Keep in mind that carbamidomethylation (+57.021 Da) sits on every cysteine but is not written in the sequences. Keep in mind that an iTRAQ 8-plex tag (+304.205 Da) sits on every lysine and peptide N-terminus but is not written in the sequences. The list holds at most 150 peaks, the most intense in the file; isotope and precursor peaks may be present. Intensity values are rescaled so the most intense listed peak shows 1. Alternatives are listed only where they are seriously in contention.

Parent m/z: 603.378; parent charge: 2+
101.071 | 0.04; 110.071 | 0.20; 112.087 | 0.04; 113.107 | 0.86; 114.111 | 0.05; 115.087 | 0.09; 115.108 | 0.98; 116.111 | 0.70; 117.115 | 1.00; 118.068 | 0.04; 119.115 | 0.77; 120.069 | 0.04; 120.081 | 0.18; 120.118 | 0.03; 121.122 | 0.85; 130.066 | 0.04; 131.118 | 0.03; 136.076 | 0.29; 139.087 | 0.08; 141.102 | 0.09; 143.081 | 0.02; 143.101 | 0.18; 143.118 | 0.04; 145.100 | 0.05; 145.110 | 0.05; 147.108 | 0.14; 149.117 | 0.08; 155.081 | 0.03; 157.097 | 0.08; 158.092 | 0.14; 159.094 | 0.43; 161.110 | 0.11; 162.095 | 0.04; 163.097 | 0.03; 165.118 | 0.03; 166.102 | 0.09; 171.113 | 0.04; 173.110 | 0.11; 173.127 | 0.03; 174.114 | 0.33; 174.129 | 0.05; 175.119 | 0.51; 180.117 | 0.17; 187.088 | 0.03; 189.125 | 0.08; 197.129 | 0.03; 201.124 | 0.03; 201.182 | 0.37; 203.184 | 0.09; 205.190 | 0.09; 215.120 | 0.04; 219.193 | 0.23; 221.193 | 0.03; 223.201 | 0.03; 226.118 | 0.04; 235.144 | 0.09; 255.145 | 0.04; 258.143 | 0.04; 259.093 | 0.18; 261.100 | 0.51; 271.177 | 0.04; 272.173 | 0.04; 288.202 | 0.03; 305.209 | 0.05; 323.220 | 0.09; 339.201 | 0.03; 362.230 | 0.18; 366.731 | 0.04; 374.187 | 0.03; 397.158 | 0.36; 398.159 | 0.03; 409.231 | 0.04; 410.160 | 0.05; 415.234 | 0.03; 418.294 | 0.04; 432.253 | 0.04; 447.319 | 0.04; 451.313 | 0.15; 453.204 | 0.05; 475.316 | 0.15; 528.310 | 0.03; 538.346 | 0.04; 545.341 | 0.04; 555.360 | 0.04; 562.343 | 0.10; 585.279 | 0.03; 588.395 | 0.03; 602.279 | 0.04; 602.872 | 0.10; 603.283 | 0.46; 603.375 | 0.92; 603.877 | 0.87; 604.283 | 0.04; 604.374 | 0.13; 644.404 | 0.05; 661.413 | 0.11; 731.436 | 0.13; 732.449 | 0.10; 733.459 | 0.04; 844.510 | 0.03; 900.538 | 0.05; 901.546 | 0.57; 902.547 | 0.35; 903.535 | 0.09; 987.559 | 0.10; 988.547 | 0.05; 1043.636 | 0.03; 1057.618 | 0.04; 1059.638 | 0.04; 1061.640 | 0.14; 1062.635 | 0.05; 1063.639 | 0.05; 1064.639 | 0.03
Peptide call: GLSVIGSLR
Certainty: confident
Mods: only the fixed ones
Molecular formula: C46[13C]7H96N15[15N]O15
Monoisotopic mass: 1204.7446 Da
Matched intensity: 51%
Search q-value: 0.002
Organism: Ctenopharyngodon idella
Observed mass: 1204.741 Da
Residues the ladder does not order: G6-S7
Ion assignments: y1 = 175.119, y2 = 288.202, y4 = 432.253, y5 = 545.341, y6 = 644.404, y7 = 731.436, y8 = 844.510, b1 = 362.230, b2 = 475.316, b3 = 562.343, b4 = 661.413, y1-NH3 = 158.092, y2-NH3 = 271.177, y4-NH3 = 415.234, y5-NH3 = 528.310, b7-H2O = 900.538, a2 = 447.319, p²⁺ = 603.375, Imm-R-NH3 = 112.087, cleaved tag = 305.209, tag reporter = 113.107, tag reporter = 114.111, tag reporter = 115.108, tag reporter = 116.111, tag reporter = 117.115, tag reporter = 119.115, tag reporter = 120.118, tag reporter = 121.122, p²⁺ 13C = 603.877, p²⁺ 13C2 = 604.374

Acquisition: Enzyme: trypsin. The peptides were measured on Q Exactive.